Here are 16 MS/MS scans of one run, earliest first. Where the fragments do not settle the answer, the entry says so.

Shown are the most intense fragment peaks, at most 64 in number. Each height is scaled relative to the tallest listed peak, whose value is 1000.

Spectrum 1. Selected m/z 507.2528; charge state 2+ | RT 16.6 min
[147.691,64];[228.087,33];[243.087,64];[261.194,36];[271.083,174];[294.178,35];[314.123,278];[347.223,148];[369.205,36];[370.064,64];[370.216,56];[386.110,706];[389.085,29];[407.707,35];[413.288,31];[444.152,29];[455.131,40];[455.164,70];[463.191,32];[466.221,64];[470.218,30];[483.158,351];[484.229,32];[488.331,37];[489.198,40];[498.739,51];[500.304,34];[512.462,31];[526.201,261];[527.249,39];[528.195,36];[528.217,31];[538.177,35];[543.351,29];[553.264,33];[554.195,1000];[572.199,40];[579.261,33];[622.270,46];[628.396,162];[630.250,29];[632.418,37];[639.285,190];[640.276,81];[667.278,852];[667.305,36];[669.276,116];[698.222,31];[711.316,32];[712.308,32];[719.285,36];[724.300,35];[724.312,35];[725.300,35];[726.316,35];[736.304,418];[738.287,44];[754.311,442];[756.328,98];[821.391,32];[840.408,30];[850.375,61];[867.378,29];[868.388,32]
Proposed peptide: no confident match
Neutral mass: 1012.491 Da

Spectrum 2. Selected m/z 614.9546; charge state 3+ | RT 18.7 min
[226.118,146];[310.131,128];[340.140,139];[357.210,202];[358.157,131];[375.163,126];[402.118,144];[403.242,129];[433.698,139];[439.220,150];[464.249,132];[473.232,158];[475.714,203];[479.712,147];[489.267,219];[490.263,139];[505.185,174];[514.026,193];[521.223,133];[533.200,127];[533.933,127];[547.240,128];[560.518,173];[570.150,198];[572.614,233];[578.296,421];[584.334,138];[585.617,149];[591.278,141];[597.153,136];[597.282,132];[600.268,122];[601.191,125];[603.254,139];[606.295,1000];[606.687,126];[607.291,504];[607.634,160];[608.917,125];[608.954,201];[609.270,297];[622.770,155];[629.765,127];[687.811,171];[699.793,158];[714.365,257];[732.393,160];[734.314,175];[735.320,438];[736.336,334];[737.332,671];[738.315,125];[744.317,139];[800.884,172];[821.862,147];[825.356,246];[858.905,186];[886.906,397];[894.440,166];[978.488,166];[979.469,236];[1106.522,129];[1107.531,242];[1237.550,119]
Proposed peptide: no reliable match
Neutral mass: 1841.842 Da

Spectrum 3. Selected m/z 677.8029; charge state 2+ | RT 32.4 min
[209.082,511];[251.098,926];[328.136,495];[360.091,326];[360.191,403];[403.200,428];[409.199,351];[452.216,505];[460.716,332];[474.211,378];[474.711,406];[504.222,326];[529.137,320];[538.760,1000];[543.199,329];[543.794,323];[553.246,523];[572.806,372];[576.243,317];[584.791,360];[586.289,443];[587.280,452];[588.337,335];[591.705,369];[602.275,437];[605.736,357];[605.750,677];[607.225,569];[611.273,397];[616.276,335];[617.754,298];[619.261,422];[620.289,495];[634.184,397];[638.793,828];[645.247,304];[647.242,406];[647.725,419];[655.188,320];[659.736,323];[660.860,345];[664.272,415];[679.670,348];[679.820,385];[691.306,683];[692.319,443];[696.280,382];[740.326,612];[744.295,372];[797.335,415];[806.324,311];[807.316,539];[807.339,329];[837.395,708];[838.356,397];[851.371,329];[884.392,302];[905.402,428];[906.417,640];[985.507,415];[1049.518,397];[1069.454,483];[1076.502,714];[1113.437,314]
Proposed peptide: DYGVT[Dehydrated]PEYIC[Carbamidomethyl]R
Probability: 0.90
Modified residues: dehydration on T5 and carbamidomethylation on C10 | Chemical formula: C60H87N15O19S | Monoisotopic mass: 1353.6023 Da | Neutral mass: 1353.591 Da | Order taken from the database: G3-V4, E7-R11
Peak identities: a_2 = 251.10, y_7++ = 460.72, y_9++ = 538.76, y_10-H2O++ = 611.27, y_10++ = 620.29, y_5 = 740.33, y_6 = 837.40, y_9 = 1076.50

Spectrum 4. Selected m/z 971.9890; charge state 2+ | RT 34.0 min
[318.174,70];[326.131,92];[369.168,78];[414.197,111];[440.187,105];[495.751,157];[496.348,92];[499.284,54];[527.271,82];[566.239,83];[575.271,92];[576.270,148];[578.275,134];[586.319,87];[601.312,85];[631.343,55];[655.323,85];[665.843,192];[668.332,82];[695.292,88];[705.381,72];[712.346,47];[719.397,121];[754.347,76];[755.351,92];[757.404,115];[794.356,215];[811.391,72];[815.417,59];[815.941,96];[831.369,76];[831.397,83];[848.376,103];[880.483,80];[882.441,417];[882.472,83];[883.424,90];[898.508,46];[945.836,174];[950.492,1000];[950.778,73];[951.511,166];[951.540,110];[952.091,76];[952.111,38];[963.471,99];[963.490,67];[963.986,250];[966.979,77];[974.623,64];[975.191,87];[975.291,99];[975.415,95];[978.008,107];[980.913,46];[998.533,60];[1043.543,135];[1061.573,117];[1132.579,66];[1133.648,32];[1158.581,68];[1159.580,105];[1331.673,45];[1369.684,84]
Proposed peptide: ANEVISK[Carbamyl]LYAVHQEGNK
Probability: 0.80
Neutral mass: 1941.963 Da
Peak identities: y_3 = 318.17, b_4 = 414.20, a_5 = 499.28, b_5 = 527.27, y_5 = 575.27, y_6 = 712.35, y_7 = 811.39, b_8-H2O = 880.48, y_8 = 882.44, b_8 = 898.51, prec-NH3++ = 963.49, b_9-H2O = 1043.54, b_9 = 1061.57, b_10 = 1132.58, y_10 = 1158.58

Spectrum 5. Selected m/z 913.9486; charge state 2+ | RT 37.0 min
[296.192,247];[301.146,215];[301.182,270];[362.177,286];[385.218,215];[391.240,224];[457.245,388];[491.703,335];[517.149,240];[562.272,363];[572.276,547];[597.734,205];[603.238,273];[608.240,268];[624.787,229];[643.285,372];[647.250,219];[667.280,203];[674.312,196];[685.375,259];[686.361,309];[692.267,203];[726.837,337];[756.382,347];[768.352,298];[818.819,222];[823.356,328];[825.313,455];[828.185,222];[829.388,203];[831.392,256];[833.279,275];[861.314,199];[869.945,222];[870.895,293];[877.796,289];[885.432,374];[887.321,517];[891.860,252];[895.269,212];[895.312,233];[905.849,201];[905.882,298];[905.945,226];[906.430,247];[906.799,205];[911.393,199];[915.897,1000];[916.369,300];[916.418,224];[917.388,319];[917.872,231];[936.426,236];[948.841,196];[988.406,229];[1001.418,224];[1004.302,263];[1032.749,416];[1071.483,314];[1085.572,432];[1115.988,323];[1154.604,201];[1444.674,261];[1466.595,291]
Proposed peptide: PVVSC[Carbamidomethyl]QASLEALDNPAR
Probability: 0.75
Neutral mass: 1825.883 Da
Peak identities: b_3 = 296.19, y_4 = 457.25, y_5 = 572.28, y_6 = 685.38, y_7 = 756.38, b_8 = 829.39, y_8 = 885.43, y_10 = 1085.57, y_13 = 1444.67

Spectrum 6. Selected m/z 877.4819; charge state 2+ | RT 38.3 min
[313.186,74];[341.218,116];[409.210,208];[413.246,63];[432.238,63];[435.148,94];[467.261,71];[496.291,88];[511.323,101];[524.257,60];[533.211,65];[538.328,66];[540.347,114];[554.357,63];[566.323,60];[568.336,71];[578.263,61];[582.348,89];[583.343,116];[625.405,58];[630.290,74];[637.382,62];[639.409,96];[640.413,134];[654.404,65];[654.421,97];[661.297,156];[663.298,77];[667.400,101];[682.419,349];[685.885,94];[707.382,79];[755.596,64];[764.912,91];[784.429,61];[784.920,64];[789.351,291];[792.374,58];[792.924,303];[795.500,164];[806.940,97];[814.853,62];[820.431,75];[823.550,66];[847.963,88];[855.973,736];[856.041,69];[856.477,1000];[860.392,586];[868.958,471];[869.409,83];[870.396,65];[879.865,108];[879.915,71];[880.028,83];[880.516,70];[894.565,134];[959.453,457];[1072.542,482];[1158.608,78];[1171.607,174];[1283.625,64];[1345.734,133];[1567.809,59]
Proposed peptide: unidentified
Neutral mass: 1752.949 Da

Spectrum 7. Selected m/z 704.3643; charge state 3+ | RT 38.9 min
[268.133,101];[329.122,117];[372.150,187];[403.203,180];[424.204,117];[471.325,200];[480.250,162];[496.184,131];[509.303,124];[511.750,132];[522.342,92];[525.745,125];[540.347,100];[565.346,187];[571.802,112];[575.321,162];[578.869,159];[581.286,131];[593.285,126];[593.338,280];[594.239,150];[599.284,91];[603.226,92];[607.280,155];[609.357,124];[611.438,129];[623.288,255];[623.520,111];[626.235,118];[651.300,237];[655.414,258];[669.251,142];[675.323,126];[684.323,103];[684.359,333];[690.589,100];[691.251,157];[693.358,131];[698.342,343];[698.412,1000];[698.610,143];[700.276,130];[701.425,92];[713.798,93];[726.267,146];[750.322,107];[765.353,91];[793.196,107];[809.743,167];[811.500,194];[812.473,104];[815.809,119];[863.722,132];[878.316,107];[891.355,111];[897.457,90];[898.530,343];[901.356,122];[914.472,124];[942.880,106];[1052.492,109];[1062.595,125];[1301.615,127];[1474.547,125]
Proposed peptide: ERPPLPAC[Carbamidomethyl]EYSLPSPK[Carbamyl]VK
Probability: 0.25
Could also be: ERPPLPAC[Carbamidomethyl]EYSLPSPKVK[Carbamyl] [0.05]
The peaks do not settle the modification site.
Neutral mass: 2110.071 Da
Peak identities, taking the likeliest candidate: b_2-H2O = 268.13, int(PAC[Carbamidomethyl]) = 329.12, b_4 = 480.25, b_9++ = 525.75, b_5-H2O = 575.32, b_5 = 593.34, b_10++ = 607.28, b_12-H2O++ = 698.34, y_6 = 698.41, y_7 = 811.50, y_8 = 898.53

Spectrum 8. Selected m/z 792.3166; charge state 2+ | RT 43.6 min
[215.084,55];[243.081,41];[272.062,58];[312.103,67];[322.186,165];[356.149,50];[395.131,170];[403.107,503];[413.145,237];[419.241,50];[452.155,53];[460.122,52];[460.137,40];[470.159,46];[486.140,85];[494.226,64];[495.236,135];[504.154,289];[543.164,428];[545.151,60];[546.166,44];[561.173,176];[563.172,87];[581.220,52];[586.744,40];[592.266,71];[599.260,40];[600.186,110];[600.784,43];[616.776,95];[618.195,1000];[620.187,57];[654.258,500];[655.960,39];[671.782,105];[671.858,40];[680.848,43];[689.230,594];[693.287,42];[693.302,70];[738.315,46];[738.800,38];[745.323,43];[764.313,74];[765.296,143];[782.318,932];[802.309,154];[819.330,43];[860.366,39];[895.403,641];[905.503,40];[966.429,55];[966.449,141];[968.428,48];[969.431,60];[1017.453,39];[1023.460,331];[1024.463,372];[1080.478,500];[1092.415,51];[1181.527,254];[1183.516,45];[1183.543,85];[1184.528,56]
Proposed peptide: C[Pyro-carbamidomethyl]VC[Carbamidomethyl]TGGAIQC[Carbamidomethyl]GDFR
Probability: 0.75
Neutral mass: 1582.619 Da
Peak identities: a_2 = 215.08, b_2 = 243.08, y_2 = 322.19, b_3 = 403.11, b_4-H2O = 486.14, y_4 = 494.23, b_4 = 504.15, b_5-H2O = 543.16, b_5 = 561.17, b_6-H2O = 600.19, b_6 = 618.20, y_5 = 654.26, b_7 = 689.23, y_6-H2O = 764.31, y_6-NH3 = 765.30, y_6 = 782.32, b_8 = 802.31, y_7 = 895.40, y_8 = 966.45, y_9 = 1023.46, y_9 13C = 1024.46, y_10 = 1080.48, y_11 = 1181.53

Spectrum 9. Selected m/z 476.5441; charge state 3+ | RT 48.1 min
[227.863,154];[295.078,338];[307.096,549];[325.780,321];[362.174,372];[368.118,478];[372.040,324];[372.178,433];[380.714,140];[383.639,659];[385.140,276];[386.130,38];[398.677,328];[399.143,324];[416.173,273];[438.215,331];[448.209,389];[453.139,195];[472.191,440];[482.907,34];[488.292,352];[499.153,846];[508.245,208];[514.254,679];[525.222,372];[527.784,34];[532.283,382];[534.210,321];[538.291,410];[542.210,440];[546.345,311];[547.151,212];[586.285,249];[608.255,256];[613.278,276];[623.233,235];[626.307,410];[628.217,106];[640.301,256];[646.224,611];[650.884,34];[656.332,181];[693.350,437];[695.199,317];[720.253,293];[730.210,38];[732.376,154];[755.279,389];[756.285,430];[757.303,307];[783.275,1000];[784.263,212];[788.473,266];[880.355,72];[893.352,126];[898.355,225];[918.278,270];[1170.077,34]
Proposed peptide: DDHMFHIEGAQK
Probability: 0.35
Neutral mass: 1426.610 Da
Peak identities: b_3 = 368.12, int(HMF) = 416.17, b_4 = 499.15, y_5-H2O = 514.25, y_5 = 532.28, b_5-H2O = 628.22, b_5 = 646.22, b_6 = 783.28

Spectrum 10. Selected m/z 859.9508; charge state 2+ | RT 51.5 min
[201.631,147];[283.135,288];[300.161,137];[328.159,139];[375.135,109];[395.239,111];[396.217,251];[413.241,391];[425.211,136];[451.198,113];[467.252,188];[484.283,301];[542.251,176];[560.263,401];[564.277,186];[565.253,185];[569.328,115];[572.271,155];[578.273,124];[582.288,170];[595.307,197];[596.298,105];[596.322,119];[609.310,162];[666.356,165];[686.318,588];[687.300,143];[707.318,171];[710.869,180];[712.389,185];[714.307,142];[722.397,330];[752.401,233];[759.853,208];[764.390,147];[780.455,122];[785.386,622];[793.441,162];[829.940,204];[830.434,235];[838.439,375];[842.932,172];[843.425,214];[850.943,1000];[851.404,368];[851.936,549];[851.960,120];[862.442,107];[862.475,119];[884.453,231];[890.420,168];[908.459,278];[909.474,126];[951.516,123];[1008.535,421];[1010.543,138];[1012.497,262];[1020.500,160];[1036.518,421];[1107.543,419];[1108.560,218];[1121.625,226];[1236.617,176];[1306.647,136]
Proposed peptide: QK[Carbamyl]LAQAQDALDALYK
Probability: 0.90
Modified residues: carbamylation on K2 | Chemical formula: C75H123N21O25 | Monoisotopic mass: 1717.8999 Da | Neutral mass: 1717.887 Da | Order taken from the database: Q1-K2, L10-K15
Peak identities: b_2-NH3 = 283.14, b_2 = 300.16, int(QAQ) = 328.16, b_3-H2O = 395.24, b_3-NH3 = 396.22, b_3 = 413.24, b_4-NH3 = 467.25, b_4 = 484.28, b_5-NH3 = 595.31, y_11-H2O++ = 609.31, b_6-NH3 = 666.36, y_6 = 722.40, y_7 = 793.44, prec-H2O++ = 850.94, y_8 = 908.46, y_9 = 1036.52, y_10 = 1107.54, y_12 = 1306.65

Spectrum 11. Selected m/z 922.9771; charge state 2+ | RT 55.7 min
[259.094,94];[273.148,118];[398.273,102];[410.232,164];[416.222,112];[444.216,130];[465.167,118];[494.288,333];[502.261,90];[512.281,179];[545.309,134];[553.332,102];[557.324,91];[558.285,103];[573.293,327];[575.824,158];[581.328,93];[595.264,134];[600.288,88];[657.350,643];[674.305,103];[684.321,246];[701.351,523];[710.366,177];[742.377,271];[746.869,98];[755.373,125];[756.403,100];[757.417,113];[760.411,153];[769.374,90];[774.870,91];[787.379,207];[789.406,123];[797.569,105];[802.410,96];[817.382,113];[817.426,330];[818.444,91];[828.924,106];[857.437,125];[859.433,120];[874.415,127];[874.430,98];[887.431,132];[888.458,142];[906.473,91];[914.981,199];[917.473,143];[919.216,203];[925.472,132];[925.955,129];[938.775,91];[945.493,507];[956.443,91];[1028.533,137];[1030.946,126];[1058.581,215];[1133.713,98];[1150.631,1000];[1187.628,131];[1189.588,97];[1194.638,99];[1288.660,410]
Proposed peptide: IGAIAMTELGAGSDLQGIK
Probability: 0.90
Modified residues: none | Chemical formula: C79H137N21O27S | Monoisotopic mass: 1843.9713 Da | Neutral mass: 1843.940 Da | Order taken from the database: I1-A3, I4-A5, S13-K19
Peak identities: y_14-H2O++ = 701.35, y_14++ = 710.37, y_7 = 760.41, b_8-H2O = 769.37, b_8 = 787.38, y_16++ = 802.41, y_8 = 817.43, y_17-H2O++ = 828.92, y_18-H2O++ = 857.44, y_9 = 888.46, y_10 = 945.49, b_11 = 1028.53, y_11 = 1058.58, y_12 = 1187.63, y_13 = 1288.66

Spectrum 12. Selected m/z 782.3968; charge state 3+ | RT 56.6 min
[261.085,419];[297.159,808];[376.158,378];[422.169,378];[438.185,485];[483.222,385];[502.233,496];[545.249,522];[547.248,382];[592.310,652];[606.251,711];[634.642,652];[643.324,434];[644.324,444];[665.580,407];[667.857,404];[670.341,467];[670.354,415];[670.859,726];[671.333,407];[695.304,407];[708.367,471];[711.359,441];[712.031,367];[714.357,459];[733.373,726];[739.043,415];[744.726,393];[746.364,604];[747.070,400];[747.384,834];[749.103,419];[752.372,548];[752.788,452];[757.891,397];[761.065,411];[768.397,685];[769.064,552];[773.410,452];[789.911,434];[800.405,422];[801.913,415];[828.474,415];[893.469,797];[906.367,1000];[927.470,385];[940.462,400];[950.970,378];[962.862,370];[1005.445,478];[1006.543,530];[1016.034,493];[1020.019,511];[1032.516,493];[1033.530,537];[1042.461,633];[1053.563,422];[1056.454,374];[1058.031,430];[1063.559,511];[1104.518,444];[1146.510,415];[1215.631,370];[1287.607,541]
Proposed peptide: NVTIM[Oxidation]K[Carbamyl]SIIPAIVHYSPDC[Carbamidomethyl]K
Probability: 0.35
Neutral mass: 2344.169 Da
Peak identities: b_3-H2O = 297.16, y_6-H2O++ = 376.16, y_3 = 422.17, y_5 = 606.25, y_18+++ = 711.36, prec-CH4SO+++ = 761.07, y_14++ = 800.41, y_7 = 906.37, y_16-NH3++ = 950.97, y_8 = 1005.45, y_17++ = 1016.03, b_18++ = 1020.02, y_18-NH3++ = 1058.03

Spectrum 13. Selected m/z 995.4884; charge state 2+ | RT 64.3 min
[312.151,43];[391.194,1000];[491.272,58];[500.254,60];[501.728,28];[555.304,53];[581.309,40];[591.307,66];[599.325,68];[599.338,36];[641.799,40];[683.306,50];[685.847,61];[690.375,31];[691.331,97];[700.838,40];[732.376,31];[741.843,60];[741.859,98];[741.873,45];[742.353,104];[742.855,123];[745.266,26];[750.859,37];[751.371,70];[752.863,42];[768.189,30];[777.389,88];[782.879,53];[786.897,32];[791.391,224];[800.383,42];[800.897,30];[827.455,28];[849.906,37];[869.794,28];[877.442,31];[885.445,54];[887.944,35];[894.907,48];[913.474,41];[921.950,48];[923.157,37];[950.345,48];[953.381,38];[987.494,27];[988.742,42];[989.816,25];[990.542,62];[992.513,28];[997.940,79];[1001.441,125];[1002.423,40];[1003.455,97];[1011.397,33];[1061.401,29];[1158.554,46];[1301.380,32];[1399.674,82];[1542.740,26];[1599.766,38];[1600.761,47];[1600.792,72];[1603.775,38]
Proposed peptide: NTQRPSWMPTTVTVPAGF
Probability: 0.80
Neutral mass: 1988.962 Da
Peak identities: y_4 = 391.19, b_4 = 500.25, y_6 = 591.31, int(PTTVTV) = 599.34, b_11-H2O++ = 641.80, y_7 = 690.38, b_12-H2O++ = 691.33, b_13-H2O++ = 741.86, b_13-NH3++ = 742.35, b_13-NH3++ 13C = 742.86, b_13++ = 750.86, b_14-H2O++ = 791.39, y_16++ = 887.94, b_8 = 1001.44, b_12 = 1399.67, b_14 = 1599.77, b_14 13C = 1600.76

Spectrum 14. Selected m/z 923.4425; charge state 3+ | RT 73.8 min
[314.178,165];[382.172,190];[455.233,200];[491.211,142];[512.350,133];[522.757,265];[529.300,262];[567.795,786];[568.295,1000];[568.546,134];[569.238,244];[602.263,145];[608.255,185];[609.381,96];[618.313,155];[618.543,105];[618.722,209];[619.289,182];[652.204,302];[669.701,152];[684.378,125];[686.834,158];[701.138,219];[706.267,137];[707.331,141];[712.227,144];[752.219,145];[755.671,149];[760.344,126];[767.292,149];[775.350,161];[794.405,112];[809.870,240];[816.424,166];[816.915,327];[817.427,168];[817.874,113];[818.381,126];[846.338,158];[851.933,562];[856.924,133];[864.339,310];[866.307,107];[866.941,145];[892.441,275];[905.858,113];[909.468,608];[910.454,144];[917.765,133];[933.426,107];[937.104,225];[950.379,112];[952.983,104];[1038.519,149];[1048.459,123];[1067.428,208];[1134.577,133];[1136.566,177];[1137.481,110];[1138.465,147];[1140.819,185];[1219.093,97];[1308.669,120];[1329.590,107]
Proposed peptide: DFC[Carbamidomethyl]NN[Deamidated]LVTTAPLWTPQPPADPGSLR
Probability: 0.50
Could also be: DFC[Carbamidomethyl]N[Deamidated]NLVTTAPLWTPQPPADPGSLR [0.35]
The peaks do not settle the modification site.
Neutral mass: 2767.306 Da
Peak identities, taking the likeliest candidate: y_9++ = 455.23, y_5 = 529.30, y_11++ = 567.80, y_11++ 13C = 568.30, y_12++ = 618.31, b_5 = 652.20, y_8-H2O = 794.41, y_15++ = 816.42, b_7-H2O = 846.34, y_16++ = 851.93, b_7 = 864.34, y_9-NH3 = 892.44, y_9 = 909.47, prec-NH3+++ = 917.77, y_18++ = 952.98, y_11 = 1134.58, b_10 = 1137.48, b_12-H2O = 1329.59

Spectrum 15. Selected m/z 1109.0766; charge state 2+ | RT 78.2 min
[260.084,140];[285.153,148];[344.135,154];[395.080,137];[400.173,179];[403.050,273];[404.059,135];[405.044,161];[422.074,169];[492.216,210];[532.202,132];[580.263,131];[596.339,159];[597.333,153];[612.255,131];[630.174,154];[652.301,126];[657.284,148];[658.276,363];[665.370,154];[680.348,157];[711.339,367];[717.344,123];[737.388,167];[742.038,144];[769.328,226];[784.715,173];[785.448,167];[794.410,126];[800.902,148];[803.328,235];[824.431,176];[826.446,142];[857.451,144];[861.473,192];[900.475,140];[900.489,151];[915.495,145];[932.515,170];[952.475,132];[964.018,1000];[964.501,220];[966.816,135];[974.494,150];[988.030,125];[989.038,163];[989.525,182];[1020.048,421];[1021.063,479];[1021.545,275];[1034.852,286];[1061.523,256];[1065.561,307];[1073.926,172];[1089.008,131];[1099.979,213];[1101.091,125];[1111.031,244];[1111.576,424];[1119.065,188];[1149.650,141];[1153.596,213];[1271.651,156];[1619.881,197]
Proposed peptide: NQNPGSLLQLPHTEALLVLC[Carbamidomethyl]
Probability: 0.40
Neutral mass: 2216.139 Da
Peak identities: b_7 = 711.34, b_15++ = 800.90, b_8 = 824.43, b_16++ = 857.45, y_8-H2O = 900.49, b_9 = 952.48, y_18++ = 988.03, b_19++ = 1020.05, b_10 = 1065.56, y_14 = 1619.88

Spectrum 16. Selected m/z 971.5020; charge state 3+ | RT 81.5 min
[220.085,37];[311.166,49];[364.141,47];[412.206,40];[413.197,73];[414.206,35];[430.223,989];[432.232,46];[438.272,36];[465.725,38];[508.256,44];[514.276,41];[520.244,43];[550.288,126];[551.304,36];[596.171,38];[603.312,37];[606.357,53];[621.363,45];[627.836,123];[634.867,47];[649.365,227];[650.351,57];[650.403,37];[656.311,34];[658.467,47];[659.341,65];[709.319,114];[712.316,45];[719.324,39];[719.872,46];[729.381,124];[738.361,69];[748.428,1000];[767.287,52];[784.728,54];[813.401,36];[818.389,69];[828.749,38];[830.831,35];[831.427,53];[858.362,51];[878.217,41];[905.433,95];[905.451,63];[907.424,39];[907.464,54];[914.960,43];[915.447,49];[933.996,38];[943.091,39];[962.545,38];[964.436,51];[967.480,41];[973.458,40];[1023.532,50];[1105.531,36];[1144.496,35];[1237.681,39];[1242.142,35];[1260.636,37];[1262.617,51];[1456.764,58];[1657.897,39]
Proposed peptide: AAPAPAAVVPPTGPGMAPVPTGVFTDIPISN
Probability: 0.60
Neutral mass: 2911.484 Da
Peak identities: b_4 = 311.17, y_4-NH3 = 413.20, y_4 = 430.22, b_7 = 550.29, int(PTGVFT) = 603.31, a_8 = 621.36, b_8 = 649.37, b_9 = 748.43, y_12 = 1260.64, b_17 = 1456.76

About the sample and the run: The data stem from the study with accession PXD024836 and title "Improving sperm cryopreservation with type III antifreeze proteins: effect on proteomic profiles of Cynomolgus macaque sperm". Sample details: organism: Macaca fascicularis; material: sperm. enzyme=trypsin. Acquisition instrument: timsTOF Pro.